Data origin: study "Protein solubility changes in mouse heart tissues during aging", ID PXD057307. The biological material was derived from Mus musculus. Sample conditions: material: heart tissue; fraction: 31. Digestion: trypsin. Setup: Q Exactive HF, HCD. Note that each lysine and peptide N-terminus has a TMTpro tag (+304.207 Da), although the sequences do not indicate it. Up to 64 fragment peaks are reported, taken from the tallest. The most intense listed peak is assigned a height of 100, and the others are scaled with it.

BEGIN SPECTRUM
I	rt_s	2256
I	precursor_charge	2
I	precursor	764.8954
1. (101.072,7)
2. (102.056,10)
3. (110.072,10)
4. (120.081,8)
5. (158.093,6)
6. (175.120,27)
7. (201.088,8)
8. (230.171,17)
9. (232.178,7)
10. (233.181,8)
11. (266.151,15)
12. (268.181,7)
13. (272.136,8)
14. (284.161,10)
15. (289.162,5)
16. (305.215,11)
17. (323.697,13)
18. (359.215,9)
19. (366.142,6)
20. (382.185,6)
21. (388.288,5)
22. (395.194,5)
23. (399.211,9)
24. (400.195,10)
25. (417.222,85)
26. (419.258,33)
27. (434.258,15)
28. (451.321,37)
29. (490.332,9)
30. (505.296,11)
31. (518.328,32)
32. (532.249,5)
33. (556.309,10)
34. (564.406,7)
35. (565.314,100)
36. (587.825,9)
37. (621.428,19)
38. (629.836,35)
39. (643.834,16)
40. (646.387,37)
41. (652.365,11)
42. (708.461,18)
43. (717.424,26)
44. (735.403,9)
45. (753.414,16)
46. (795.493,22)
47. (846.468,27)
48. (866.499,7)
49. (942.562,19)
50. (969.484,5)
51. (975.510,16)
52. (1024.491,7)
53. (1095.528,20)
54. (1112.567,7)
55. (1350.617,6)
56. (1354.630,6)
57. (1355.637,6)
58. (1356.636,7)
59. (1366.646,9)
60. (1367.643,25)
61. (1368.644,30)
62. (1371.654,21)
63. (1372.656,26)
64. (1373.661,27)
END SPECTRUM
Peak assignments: 175.120 = y1, 289.162 = y2, 417.222 = y3, 532.249 = y4, 1024.491 = y8, 1095.528 = y9, 434.258 = b1, 505.296 = b2, 652.365 = b3, 753.414 = b4, 866.499 = b5, 1112.567 = b7, 158.093 = y1-NH3, 272.136 = y2-NH3, 399.211 = y3-H2O, 400.195 = y3-NH3, 735.403 = b4-H2O, 101.072 = immonium Q, 102.056 = immonium E, 120.081 = immonium F, 305.215 = intact tag
Putative IDs:
#1 EAFTIMDQNR (very high, 99%)
Chemical formula: C59[13C]7H106N16[15N]2O21S
Precursor error: +5.6 ppm
Backbone bonds with an ion: 9 of 9
Precursor neutral mass: 1527.776 Da
Residues whose order the peaks leave open: none